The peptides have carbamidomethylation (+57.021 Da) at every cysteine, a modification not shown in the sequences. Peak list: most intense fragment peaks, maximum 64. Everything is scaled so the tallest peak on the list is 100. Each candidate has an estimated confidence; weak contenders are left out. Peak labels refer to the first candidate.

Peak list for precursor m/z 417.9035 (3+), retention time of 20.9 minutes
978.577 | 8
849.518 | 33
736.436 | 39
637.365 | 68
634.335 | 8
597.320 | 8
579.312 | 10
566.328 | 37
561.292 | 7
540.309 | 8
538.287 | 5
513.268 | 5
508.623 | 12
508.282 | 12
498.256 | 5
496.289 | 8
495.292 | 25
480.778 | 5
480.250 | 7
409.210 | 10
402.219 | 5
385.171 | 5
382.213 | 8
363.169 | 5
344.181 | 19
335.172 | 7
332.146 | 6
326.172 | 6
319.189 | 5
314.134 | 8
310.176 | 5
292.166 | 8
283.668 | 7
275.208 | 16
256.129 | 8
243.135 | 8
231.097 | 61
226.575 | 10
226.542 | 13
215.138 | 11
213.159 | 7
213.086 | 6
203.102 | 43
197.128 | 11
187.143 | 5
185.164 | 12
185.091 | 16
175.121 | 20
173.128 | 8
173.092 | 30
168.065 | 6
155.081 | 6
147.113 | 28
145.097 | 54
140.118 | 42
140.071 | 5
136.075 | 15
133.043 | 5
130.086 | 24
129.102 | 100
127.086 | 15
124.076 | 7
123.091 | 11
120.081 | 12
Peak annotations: [(129.102, "y1-18"), (130.086, "y1-17"), (136.075, "imm Y"), (145.097, "a2"), (147.113, "y1"), (155.081, "b2-18"), (173.092, "b2"), (185.091, "int(TT-18)"), (185.164, "int(LV-28)"), (203.102, "int(TT)"), (213.086, "int(TE-18)"), (213.159, "int(LV)"), (215.138, "int(EL-28)"), (231.097, "int(TE)"), (243.135, "int(EL)"), (256.129, "b3-18"), (275.208, "y2"), (283.668, "y5^2+"), (292.166, "int(YK)"), (314.134, "int(TTE-18)"), (319.189, "y6^2+"), (326.172, "int(TEL-18)"), (332.146, "int(TTE)"), (344.181, "int(TEL)"), (363.169, "int(AAGY)"), (385.171, "b4-18"), (480.778, "y9-18^2+"), (495.292, "y4"), (498.256, "b5-18"), (540.309, "y10^2+"), (566.328, "y5"), (597.320, "b6-18"), (637.365, "y6"), (736.436, "y7"), (849.518, "y8")]
Peptide matches:
1) ATTELVAAGYKK (very high, 99%)
Modified residues: none | Calculated mass: 1250.6871 Da | Precursor error: +1.3 ppm | Share of listed intensity explained: 72% | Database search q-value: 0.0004 | Measured neutral mass: 1250.689 Da

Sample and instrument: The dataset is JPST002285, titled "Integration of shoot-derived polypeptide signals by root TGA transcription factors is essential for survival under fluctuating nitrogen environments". The sample material stems from Arabidopsis thaliana. The peptides result from digestion with trypsin. The instrument was Orbitrap Exploris 480, and the fragmentation method was HCD.